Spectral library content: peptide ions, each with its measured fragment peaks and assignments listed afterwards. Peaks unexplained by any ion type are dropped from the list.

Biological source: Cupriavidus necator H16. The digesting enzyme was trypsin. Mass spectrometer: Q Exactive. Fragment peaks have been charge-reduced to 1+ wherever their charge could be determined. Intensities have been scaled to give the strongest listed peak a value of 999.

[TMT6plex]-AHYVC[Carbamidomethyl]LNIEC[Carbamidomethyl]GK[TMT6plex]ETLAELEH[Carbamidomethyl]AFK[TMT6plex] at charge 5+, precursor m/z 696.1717
102.056 211 <imm(E)>
110.072 162 <imm(H)>
120.082 710 <imm(F)>
133.044 275 <imm(C(cam))>
136.077 967 <imm(Y)>
230.171 456 <tag ion>
301.209 179 <b_1>
376.278 609 <y_1>
438.268 978 <b_2>
523.346 467 <y_2>
573.337 199 <a_3>
594.383 568 <y_3>
601.332 999 <b_3>
672.406 301 <a_4>
700.400 647 <b_4>
771.435 175 <y_4-NH3>
788.465 750 <y_4>
832.438 318 <a_5>
860.432 653 <b_5>
899.489 186 <y_5-H2O>
917.508 245 <y_5>
1087.559 288 <b_7>
1988.123 160 <y_13>
2148.156 387 <y_14>
2277.196 612 <y_15>
2390.283 286 <y_16>
2504.322 335 <y_17>
2617.405 154 <y_18>
Probability correct: 0.90

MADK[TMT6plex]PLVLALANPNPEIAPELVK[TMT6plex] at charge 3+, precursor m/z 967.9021
230.171 427 <tag ion>
340.188 173 <internal-PEI>
376.277 510 <y_1>
411.226 107 <internal-PEIA>
475.346 127 <y_2>
588.430 171 <y_3>
675.371 175 <b_4>
814.526 999 <y_5>
885.570 351 <y_6>
984.578 122 <b_7>
1140.707 112 <a_9>
1168.698 279 <b_9>
1224.743 333 <y_9>
1281.781 162 <b_10>
1435.840 138 <y_11>
Probability correct: 0.99

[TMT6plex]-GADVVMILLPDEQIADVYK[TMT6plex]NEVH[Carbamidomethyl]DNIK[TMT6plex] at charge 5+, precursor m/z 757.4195
104.054 275 <imm(M)>
110.072 172 <imm(H)>
136.077 133 <imm(Y)>
213.089 149 <internal-PD>
230.172 288 <tag ion>
342.131 105 <internal-PDE>
376.278 280 <y_1>
470.191 159 <internal-PDEQ>
473.258 165 <b_3>
489.363 96 <y_2>
572.326 236 <b_4>
603.405 159 <y_3>
671.396 653 <b_5>
718.436 108 <y_4>
802.436 999 <b_6>
912.512 297 <y_5>
915.519 475 <b_7>
937.531 91 <y_11^2+>
1028.607 110 <b_8>
1774.993 151 <y_10>
1989.076 146 <y_12>
2060.123 470 <y_13>
2173.207 176 <y_14>
2430.303 119 <y_16>
2642.396 716 <y_18>
Probability correct: 0.90